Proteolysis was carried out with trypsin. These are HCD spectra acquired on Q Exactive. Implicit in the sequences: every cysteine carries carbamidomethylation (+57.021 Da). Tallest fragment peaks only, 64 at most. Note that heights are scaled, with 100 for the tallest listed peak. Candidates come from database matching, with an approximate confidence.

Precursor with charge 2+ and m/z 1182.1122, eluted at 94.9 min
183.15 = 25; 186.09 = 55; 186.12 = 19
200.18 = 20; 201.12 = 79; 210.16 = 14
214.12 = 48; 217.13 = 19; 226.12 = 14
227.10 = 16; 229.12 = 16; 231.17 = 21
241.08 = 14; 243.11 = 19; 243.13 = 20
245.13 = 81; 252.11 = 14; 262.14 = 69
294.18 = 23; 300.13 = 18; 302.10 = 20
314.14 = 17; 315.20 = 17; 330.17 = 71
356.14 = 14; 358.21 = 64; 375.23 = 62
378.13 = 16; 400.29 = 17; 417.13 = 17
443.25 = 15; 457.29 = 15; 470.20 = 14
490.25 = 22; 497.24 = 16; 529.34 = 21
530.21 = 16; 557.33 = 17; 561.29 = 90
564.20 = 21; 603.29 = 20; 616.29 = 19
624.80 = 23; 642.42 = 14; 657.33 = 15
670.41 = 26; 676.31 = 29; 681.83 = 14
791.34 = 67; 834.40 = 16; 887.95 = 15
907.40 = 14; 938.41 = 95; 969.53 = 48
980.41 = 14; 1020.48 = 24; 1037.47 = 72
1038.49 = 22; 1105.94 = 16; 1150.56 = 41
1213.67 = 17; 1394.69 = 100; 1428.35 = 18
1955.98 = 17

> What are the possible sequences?
KVSLELGGNAPFIVFDDADLDK
Certainty: 99%

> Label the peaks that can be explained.
262.14 -> y2; 375.23 -> y3; 490.25 -> y4; 561.29 -> y5; 676.31 -> y6; 791.34 -> y7; 938.41 -> y8; 1037.47 -> y9; 1150.56 -> y10; 1394.69 -> y12; 315.20 -> b3; 557.33 -> b5; 670.41 -> b6; 969.53 -> b10; 1213.67 -> b12; 210.16 -> b2-H2O; 200.18 -> a2; 529.34 -> a5; 186.09 -> internal NA; 201.12 -> internal SL; 217.13 -> internal PF-CO; 229.12 -> internal DL; 243.11 -> internal GNA; 243.13 -> internal LE; 245.13 -> internal PF; 300.13 -> internal GGNA; 302.10 -> internal DDA; 330.17 -> internal SLE; 358.21 -> internal PFI; 378.13 -> internal FDD; 417.13 -> internal DDAD; 443.25 -> internal SLEL

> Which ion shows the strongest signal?
At m/z 1394.69 the ion is y12, which denotes the last 12 residues (PFIVFDDADLDK), charge 1+.

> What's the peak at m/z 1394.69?
The signal at m/z 1394.69 is annotated y12: the last 12 residues (PFIVFDDADLDK), charge 1+.

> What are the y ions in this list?
y2, y3, y4, y5, y6, y7, y8, y9, y10 and y12.

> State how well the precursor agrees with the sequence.
The computed m/z is 1182.1101; the error is therefore +1.8 ppm.